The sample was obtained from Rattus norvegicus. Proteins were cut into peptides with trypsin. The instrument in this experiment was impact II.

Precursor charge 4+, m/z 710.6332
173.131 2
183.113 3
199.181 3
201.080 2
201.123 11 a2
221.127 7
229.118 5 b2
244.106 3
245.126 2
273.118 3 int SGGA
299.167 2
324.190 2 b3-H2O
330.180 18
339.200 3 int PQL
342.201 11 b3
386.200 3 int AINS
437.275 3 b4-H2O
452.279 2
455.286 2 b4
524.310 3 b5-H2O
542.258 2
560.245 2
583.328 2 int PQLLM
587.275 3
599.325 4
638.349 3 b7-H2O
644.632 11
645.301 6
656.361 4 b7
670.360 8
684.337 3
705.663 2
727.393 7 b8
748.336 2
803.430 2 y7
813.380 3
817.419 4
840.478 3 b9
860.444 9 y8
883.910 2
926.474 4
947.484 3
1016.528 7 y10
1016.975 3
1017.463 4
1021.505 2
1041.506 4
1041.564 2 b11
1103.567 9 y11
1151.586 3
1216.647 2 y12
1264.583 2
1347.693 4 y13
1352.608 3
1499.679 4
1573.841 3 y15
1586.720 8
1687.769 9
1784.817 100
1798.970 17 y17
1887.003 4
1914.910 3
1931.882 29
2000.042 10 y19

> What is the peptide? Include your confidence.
{"EVILSGGAINSPQLLMLSGVGNADDLKK": 0.99}